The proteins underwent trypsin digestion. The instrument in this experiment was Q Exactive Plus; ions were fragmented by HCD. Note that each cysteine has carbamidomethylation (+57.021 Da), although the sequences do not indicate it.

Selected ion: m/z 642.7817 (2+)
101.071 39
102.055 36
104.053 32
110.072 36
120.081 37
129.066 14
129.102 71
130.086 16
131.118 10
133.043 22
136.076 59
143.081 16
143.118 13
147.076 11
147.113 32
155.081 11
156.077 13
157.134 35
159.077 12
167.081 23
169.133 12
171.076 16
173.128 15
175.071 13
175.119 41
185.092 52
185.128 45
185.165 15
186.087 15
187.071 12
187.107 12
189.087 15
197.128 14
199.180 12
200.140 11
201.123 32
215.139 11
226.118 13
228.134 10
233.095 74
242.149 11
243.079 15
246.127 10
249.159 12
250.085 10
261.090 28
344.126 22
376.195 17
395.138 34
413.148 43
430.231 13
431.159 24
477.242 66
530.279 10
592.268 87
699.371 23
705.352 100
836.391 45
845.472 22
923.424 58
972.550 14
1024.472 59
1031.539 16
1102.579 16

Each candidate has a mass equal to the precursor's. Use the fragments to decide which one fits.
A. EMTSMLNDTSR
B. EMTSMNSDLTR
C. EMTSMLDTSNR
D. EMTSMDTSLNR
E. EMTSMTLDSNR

Choose C, EMTSMLDTSNR. Ion matches (b and y): 7 for A, 6 for B, 9 for C, 6 for D and 7 for E.

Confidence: 99%
Marked peaks: 102.055 a1 | 104.053 imm(M) | 171.076 int. TS-H2O | 175.119 y1 | 189.087 int. TS | 233.095 a2 | 243.079 b2-H2O | 261.090 b2 | 344.126 b3-H2O | 376.195 y3 | 431.159 b4-H2O | 477.242 y4 | 592.268 y5 | 705.352 y6 | 836.391 y7 | 923.424 y8 | 1024.472 y9